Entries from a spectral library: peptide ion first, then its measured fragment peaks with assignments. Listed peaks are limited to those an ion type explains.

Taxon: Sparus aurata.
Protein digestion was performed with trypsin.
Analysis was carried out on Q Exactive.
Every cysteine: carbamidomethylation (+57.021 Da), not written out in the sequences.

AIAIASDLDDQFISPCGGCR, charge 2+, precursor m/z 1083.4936
157.133: 19 <a2+>, 175.118: 18 <y1+>, 185.128: 46 <b2+>, 256.164: 68 <b3+>, 449.191: 9 <y4+>, 706.271: 87 <y6+>, 793.302: 100 <y7+>, 906.387: 28 <y8+>, 1053.454: 22 <y9+>, 1164.481: 11 <y10-NH3+>
1181.510: 29 <y10+>, 1296.538: 14 <y11+>, 1297.549: 14 <y11+ iso1>, 1411.564: 27 <y12+>, 1524.652: 14 <y13+>, 1525.667: 15 <y13+ iso1>, 1639.689: 10 <y14+>, 1640.681: 12 <y14+ iso1>, 1726.710: 30 <y15+>, 1797.744: 36 <y16+>
ID confidence: highly likely, 90%

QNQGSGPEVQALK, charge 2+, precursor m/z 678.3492
101.071: 79 <a1+>, 129.102: 72 <y1-H2O+>, 130.086: 42 <y1-NH3+>, 147.112: 100 <y1+>, 225.097: 30 <b2-H2O+>, 226.081: 71 <b2-NH3+>, 227.101: 26 <internal-PE>, 243.107: 61 <b2+>, 260.195: 27 <y2+>, 331.232: 32 <y3+>
354.138: 34 <b3-NH3+>, 411.160: 28 <b4-NH3+>, 459.289: 37 <y4+>, 558.358: 23 <y5+>, 669.339: 85 <prec-H2O++>, 784.449: 36 <y7+>, 841.471: 66 <y8+>, 928.506: 32 <y9+>, 985.526: 56 <y10+>
ID confidence: almost certain, 99%